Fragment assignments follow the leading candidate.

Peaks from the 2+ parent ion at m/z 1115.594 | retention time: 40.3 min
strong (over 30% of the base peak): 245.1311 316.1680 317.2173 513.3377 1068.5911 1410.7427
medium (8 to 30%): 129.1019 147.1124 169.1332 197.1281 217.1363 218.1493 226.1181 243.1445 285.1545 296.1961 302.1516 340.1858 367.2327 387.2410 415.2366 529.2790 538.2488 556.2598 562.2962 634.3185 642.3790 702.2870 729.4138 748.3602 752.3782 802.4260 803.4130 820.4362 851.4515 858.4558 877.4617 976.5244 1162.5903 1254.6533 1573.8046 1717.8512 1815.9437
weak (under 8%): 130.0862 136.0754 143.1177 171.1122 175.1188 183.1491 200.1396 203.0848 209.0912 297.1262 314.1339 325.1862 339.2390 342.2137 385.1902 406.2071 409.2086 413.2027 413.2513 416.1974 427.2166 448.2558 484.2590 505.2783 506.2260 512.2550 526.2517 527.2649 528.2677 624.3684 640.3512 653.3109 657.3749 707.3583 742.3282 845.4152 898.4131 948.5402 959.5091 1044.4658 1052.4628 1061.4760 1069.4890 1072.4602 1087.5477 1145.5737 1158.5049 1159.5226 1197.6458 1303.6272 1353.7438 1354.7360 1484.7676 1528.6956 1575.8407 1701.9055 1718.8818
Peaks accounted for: 147.1124: y1 +K; 218.1493: y2 +A; 317.2173: y3 +V; 513.3377: y5 +PV; 642.3790: y6 +E; 729.4138: y7 +S; 858.4558: y8 +E; 1068.5911: y10 +PL; 1254.6533: y12 +GE; 1410.7427: y14 +GV; 1573.8046: y15 +Y; 1701.9055: y16 +K; 851.4515: y16^2; 1815.9437: y17 +N; 245.1311: b2 +IM; 316.1680: b3 +A; 415.2366: b4 +V; 529.2790: b5 +N; 657.3749: b6 +K; 820.4362: b7 +Y; 877.4617: b8 +G; 976.5244: b9 +V; 1162.5903: b11 +GE; 1717.8512: b16; 129.1019: y1-18; 130.0862: y1-17; 200.1396: y2-18; 624.3684: y6-18; 512.2550: b5-17; 640.3512: b6-17; 802.4260: b7-18; 803.4130: b7-17; 217.1363: a2; 387.2410: a4; 143.1177: internal AV-28; 169.1332: internal PV-28; 171.1122: internal AV; 197.1281: internal PV; 203.0848: internal MA; 243.1445: internal NK; 285.1545: internal AVN; 296.1961: internal PVV; 302.1516: internal MAV; 314.1339: internal SEP; 340.1858: internal EPL; 342.2137: internal VNK; 367.2327: internal PVVA; 406.2071: internal NKY; 413.2027: internal SEPV; 413.2513: internal AVNK; 416.1974: internal MAVN; 427.2166: internal PLES; 448.2558: internal KYGV; 505.2783: internal VNKY; 556.2598: internal PLESE; 653.3109: internal PLESEP; 136.0754: imm Y
Best hit: IMAVNKYGVGEPLESEPVVAK
Match confidence: 99%
Other contenders: n/a
Modified residues: none; Chemical formula: C100H164N24O31S; Intensity explained: 78%; Protein match: Titin (TTN, Q8WZ42); Stretches of unproven order: I1-M2, G10-E11, P12-L13, P17-V18

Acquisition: Taxon: Homo sapiens. Experimental condition: clinical group: histologically normal; time: fetal; material: heart; extract: basic reversed-phase peptide fractionation; method: basic reversed-phase fractionation, LTQ Orbitrap Elite; fraction: 05. Digestion was done with trypsin. MS/MS fragmentation: HCD.